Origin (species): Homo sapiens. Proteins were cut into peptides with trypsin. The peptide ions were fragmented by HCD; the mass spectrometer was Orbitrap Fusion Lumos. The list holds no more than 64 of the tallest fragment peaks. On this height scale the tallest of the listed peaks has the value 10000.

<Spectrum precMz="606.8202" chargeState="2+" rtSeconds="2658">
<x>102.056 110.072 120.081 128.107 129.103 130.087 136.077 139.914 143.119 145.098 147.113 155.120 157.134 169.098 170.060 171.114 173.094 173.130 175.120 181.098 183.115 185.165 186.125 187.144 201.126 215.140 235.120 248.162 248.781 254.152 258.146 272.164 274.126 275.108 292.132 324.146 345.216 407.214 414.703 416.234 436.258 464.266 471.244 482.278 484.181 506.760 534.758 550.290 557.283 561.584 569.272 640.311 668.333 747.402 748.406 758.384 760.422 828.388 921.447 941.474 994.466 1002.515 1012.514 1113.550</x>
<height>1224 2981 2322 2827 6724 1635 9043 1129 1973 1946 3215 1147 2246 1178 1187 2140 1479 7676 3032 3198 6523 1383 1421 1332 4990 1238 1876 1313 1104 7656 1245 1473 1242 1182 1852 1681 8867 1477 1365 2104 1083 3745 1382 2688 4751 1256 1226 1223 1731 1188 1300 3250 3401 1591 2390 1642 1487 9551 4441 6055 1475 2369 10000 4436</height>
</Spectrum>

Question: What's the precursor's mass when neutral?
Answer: It comes to 1211.626 Da, via (m/z − 1.00728) × 2.

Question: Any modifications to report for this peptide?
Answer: Yes. To report: carbamidomethylation on C5.

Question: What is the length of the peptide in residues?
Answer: 10 residues.

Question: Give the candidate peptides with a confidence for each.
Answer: VTALC(cam)WHPTK (confidence 99%)

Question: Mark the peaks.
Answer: 110.072 is imm(H), 129.103 is y1-H2O, 130.087 is y1-NH3, 145.098 is TA-CO internal, 147.113 is y1, 173.094 is TA internal, 173.130 is a2, 183.115 is b2-H2O, 201.126 is b2, 235.120 is HP internal, 248.162 is y2, 254.152 is b3-H2O, 272.164 is b3, 274.126 is LC(cam) internal, 324.146 is WH internal, 345.216 is y3, 414.703 is y6++, 464.266 is y4-H2O, 471.244 is y7++, 482.278 is y4, 484.181 is C(cam)WH internal, 506.760 is y8++, 557.283 is y9++, 828.388 is y6, 941.474 is y7, 1012.514 is y8, 1113.550 is y9

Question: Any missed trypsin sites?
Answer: There are none.